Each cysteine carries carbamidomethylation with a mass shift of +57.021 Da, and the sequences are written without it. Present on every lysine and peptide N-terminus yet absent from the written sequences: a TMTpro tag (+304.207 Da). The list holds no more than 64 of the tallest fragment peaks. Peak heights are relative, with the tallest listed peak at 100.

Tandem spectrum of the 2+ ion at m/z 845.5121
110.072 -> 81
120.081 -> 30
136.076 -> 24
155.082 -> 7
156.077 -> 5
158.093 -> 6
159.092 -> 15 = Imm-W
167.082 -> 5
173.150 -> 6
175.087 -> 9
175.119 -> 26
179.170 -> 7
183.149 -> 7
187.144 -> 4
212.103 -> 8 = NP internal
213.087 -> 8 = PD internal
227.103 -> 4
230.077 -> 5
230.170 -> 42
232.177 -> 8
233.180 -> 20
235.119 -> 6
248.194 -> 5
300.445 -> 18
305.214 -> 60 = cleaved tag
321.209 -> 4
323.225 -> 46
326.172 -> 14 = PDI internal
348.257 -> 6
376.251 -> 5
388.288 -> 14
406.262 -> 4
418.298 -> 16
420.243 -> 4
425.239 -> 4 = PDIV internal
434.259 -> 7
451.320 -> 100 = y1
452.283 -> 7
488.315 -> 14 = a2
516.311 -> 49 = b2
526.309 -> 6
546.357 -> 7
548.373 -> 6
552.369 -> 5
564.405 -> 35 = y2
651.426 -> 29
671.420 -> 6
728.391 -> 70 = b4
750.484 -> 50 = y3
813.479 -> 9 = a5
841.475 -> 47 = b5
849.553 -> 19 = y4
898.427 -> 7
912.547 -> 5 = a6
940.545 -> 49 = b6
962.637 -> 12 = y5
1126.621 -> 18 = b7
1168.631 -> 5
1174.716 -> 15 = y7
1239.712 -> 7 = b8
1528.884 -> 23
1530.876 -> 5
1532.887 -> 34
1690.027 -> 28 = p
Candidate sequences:
- PNPDIVWLK [99%]
Modified residues: only the fixed ones; Chemical formula: C68[13C]14H130N14[15N]4O19; Calculated mass: 1689.0111 Da; Error: -0.8 ppm; Share of listed intensity explained: 53%; Bonds covered: 6 of 8; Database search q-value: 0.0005; Protein: Titin (TTN, Q8WZ42); Protein positions: 1583-1591; Cleavage: one end was not made by the enzyme; Stretches of unproven order: P1-N2, P3-D4

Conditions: Sample from Homo sapiens. The peptides result from digestion with trypsin. Spectrometer: Q Exactive HF-X. These are deconvoluted peaks, so an ion of higher charge, the precursor included, can appear at its 1+ m/z.